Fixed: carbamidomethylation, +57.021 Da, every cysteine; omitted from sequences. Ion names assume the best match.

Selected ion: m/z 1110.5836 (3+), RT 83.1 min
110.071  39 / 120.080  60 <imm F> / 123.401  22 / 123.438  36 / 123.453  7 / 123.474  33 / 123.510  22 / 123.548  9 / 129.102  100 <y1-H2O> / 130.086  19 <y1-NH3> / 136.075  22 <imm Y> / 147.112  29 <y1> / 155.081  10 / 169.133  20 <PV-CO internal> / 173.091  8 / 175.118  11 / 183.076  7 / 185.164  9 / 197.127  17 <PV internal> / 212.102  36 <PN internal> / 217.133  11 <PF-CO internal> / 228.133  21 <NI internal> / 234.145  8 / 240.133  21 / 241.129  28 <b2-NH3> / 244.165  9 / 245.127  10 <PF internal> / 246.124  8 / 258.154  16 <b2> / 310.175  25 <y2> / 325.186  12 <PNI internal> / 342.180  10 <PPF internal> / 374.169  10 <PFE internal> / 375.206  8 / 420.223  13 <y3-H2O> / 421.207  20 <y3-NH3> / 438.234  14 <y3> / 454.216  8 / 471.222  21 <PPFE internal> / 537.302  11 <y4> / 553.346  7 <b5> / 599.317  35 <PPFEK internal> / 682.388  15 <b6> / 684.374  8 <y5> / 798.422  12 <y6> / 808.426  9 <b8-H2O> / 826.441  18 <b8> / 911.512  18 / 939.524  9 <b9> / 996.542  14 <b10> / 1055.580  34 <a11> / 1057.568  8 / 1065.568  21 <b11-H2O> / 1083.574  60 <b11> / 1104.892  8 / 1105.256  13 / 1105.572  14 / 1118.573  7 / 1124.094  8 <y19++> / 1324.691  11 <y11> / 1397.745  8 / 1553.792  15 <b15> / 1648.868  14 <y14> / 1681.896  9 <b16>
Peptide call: TRPVVEGSLGSPPFEKPNIEQGVLNFVQYK
Probability: 0.99
Modifications: none | Formula: C152H237N39O45 | Theoretical neutral mass: 3328.7456 Da | Precursor error: -5.0 ppm | Backbone bonds with an ion: 16 of 29 | Protein match: Histone acetyltransferase KAT2A (KAT2A, Q92830) | Residues: 213-242 | Organism: Homo sapiens | Neutral mass: 3328.729 Da | Termini: one end was not made by the enzyme | Order not fixed by the main ion series: T1-R2, P3-V5, G7-S8, P12-E15, P17-I19, E20-L24

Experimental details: Species sampled: Homo sapiens. Experimental condition: strain: Expi293F; material: purified recombinant PBAF complex bound to acetylated nucleosome; treatment: DSS cross-linking with ADP-BeF3. The peptides come from proteins digested with trypsin. Fragmentation: HCD; instrument: Q Exactive.